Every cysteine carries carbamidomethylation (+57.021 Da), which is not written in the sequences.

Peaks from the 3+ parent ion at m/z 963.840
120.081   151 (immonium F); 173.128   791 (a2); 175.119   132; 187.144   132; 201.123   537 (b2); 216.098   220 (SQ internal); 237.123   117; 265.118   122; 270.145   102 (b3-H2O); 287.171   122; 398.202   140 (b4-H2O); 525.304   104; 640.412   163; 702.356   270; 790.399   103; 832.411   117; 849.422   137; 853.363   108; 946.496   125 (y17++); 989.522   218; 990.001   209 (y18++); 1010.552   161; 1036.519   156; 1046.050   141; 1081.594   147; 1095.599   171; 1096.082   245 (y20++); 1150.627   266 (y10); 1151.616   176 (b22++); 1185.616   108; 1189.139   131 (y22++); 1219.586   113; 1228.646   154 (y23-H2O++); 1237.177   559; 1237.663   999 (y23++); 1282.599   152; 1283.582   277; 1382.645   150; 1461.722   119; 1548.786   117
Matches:
1. SLSQPSVVLSGTAIHN[Deamidated]FPTVQHQELAK (confidence 40%)
2. SLSQPSVVLSGTAIHNFPTVQ[Deamidated]HQELAK (confidence 20%)
3. SLSQPSVVLSGTAIHNFPTVQHQ[Deamidated]ELAK (confidence 15%)
4. SLSQPSVVLSGTAIHNFPTVQHQELAK with an M+1 precursor (confidence 10%)
Protein's organism: Homo sapiens
Precursor neutral mass: 2888.498 Da

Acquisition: In terms of species, the sample is from Homo sapiens. Experimental condition: run type: fraction series; strain: HEK293; material: cells; dose: 250 µg peptide; fraction: 06. Fragmentation method: HCD.